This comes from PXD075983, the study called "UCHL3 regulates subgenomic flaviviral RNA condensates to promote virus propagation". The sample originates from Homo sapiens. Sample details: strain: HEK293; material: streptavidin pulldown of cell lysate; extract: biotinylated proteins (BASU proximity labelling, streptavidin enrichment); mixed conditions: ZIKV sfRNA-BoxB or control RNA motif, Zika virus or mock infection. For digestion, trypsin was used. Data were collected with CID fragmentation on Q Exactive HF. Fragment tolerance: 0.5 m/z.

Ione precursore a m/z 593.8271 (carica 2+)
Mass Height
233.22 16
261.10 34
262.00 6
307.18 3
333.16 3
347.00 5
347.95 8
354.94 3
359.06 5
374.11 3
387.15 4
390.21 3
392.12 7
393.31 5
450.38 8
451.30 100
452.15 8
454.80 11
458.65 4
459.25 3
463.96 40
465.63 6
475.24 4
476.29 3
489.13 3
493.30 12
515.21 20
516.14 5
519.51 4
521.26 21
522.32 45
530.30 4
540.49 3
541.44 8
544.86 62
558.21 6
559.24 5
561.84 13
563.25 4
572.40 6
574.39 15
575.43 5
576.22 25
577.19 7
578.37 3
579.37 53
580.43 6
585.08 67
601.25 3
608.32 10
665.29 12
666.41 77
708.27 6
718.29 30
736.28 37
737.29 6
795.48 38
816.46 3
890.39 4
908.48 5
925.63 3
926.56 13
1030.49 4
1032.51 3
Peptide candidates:
* FIMESGAK(+304.21) (99%)
Mods: a TMTpro tag on K8
Calculated mass: 1185.6388 Da
Precursor mass error: +0.7 ppm
Explained intensity: 68%
Cleavages seen: 6 of 7
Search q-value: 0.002
Protein: Small ribosomal subunit protein uS3 (RPS3, P23396)
Residues: 125-132
Matched peaks: 451.30 (y1+), 522.32 (y2+), 579.37 (y3+), 666.41 (y4+), 795.48 (y5+), 926.56 (y6+), 463.96 (y6++), 261.10 (b2+), 392.12 (b3+), 521.26 (b4+), 608.32 (b5+), 665.29 (b6+), 736.28 (b7+), 908.48 (y6-H2O+), 454.80 (y6-H2O++), 374.11 (b3-H2O+), 718.29 (b7-H2O+), 233.22 (a2+), 493.30 (a4+), 585.08 (p-H2O++), 452.15 (y1+ iso1), 580.43 (y3+ iso1), 737.29 (b7+ iso1)